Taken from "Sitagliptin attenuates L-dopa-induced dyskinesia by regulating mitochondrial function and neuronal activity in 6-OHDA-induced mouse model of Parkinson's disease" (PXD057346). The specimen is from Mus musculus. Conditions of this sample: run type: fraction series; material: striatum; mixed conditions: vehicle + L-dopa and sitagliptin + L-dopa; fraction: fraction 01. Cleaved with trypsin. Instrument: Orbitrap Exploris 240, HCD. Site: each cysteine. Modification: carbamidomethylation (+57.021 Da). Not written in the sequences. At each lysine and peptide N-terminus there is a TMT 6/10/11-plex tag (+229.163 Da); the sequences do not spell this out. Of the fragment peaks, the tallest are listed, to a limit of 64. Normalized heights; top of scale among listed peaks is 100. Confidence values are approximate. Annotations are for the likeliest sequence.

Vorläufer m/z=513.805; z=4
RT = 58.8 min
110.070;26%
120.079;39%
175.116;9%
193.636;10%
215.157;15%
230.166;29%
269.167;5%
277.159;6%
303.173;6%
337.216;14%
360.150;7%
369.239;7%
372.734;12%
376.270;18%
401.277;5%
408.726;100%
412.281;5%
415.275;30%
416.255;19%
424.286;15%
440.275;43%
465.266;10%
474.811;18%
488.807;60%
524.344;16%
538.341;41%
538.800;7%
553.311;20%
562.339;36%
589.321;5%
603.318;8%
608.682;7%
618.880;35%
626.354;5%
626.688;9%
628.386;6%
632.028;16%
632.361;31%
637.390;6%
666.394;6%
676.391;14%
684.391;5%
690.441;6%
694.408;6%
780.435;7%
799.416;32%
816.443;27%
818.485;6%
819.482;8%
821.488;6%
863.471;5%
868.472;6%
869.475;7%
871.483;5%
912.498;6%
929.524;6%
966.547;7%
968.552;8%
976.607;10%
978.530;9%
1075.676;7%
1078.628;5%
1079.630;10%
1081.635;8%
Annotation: F immonium = 120.079; b(1)^2 = 193.636; tag ion = 230.166; b(3)-17^2 = 269.167; int(PFD) = 360.150; y(1) = 376.270; b(5)^2 = 408.726; y(3)^2 = 424.286; b(2)-17 = 440.275; b(6)^2 = 465.266; y(4)^2 = 488.807; b(7)^2 = 538.800; y(5)^2 = 562.339; b(8)^2 = 603.318; y(6)^2 = 618.880; y(7)^2 = 676.391; b(4)-17 = 684.391; b(5)-17 = 799.416; b(5) = 816.443; b(6)-17 = 912.498; b(6) = 929.524; y(4) = 976.607
Peptide: RAPFDLFENKK
Confidence in the match: 0.99
Modified residues: only the fixed ones
Formula: C87[13C]12H157N20[15N]3O23
Monoisotopic mass: 2051.2136 Da
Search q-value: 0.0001
Protein match: Heat shock protein HSP 90-beta (Hsp90ab1, P11499)
Position in protein: 338-348
Measured neutral mass: 2051.191 Da